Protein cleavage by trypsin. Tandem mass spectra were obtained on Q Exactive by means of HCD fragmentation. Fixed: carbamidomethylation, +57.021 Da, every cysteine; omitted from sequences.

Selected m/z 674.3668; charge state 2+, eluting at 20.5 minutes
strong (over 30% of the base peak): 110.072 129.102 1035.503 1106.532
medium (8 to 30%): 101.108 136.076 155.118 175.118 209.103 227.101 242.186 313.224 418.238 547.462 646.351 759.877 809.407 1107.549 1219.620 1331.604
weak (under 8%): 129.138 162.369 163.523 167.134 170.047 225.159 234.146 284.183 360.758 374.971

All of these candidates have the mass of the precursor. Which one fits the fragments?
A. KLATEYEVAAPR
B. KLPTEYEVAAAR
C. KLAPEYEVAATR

Pick C, KLAPEYEVAATR. b and y ions matched to peaks: 6 for A, 4 for B and 9 for C.

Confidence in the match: confident
Marked peaks: a1 = 101.108; immonium Y = 136.076; y1 = 175.118; b2-NH3 = 225.159; int PE = 227.101; b2 = 242.186; b3 = 313.224; y4 = 418.238; y6 = 646.351; y7 = 809.407; y9 = 1035.503; y10 = 1106.532; y11 = 1219.620